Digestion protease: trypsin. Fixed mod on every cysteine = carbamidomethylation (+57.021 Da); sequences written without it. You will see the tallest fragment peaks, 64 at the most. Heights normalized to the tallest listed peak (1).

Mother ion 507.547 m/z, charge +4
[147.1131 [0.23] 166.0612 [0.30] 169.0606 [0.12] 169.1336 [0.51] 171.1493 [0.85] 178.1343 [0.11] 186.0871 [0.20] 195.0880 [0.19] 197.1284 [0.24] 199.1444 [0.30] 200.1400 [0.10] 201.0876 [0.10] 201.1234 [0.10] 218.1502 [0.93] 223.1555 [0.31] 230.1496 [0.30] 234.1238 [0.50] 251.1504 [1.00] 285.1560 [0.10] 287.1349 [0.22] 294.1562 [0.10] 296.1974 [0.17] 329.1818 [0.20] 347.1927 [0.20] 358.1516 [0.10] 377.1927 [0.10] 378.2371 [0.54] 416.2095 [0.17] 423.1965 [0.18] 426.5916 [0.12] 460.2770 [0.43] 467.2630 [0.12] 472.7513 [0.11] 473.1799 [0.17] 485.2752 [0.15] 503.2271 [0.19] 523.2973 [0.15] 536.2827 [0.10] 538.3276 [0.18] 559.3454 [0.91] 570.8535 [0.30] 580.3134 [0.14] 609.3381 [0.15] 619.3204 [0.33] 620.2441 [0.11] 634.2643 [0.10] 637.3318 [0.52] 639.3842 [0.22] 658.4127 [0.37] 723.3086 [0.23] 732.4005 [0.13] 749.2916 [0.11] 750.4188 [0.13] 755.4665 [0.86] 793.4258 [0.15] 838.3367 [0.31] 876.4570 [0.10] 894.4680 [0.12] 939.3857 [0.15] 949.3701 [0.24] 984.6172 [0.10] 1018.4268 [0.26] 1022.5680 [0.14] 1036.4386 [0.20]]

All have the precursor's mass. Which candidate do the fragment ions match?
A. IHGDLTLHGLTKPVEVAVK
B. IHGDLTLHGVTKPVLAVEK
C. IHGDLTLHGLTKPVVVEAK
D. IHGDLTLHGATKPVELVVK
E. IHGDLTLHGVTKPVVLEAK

E, IHGDLTLHGVTKPVVLEAK.

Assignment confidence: 99%
Fragment annotation:
mz,ion
147.1131,y1
169.1336,internal-PV-CO
171.1493,internal-VV-CO
195.0880,internal-HG
197.1284,internal-PV
199.1444,internal-VV
200.1400,y2-H2O
201.0876,internal-EA
201.1234,y2-NH3
218.1502,y2
223.1555,a2
230.1496,internal-TK
251.1504,b2
294.1562,internal-HGV
296.1974,internal-PVV
329.1818,y3-H2O
347.1927,y3
378.2371,y7++
423.1965,b4
426.5916,y12+++
460.2770,y4
472.7513,b9++
536.2827,b5
538.3276,internal-PVVLE
559.3454,y5
570.8535,y11++
609.3381,a6
619.3204,b6-H2O
637.3318,b6
639.3842,y12++
658.4127,y6
732.4005,b7-H2O
750.4188,b7
755.4665,y7
984.6172,y9